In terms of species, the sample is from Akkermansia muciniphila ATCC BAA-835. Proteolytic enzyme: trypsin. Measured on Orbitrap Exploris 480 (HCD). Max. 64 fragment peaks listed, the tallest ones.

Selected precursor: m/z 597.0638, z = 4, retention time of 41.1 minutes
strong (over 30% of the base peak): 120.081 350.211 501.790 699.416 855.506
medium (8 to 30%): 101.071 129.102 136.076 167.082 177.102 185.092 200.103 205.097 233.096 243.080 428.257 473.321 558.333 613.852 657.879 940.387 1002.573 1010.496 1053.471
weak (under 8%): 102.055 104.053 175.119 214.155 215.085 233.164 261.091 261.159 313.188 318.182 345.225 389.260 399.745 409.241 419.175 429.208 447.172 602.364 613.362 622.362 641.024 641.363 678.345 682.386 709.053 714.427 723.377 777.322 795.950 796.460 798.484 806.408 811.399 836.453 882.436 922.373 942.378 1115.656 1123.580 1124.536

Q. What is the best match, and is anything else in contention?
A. EMGFSDKYLAQIFGVPEKAVR (prob. 0.99)

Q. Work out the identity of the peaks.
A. Imm-Q (101.071), a1+ (102.055), Imm-M (104.053), Imm-F (120.081), Imm-Y (136.076), y1+ (175.119), internal GF-CO (177.102), internal AQ (200.103), internal GF (205.097), a2+ (233.096), internal IF-CO (233.164), b2-H2O+ (243.080), b2+ (261.091), internal IF (261.159), internal LAQ (313.188), internal IFG (318.182), y3+ (345.225), y6++ (350.211), y7++ (399.745), y8++ (428.257), b4-H2O+ (447.172), y4+ (473.321), y9++ (501.790), y10++ (558.333), y5+ (602.364), y11-H2O++ (613.362), y11-NH3++ (613.852), y11++ (622.362), y17+++ (641.024), y17+++ isotope (641.363), y12++ (657.879), y6-NH3+ (682.386), y6+ (699.416), y19+++ (709.053), y13++ (714.427), b7-H2O+ (777.322), y14++ (795.950), y7+ (798.484), y8+ (855.506), b8-H2O+ (940.387), y9+ (1002.573), b9-H2O+ (1053.471), y10+ (1115.656)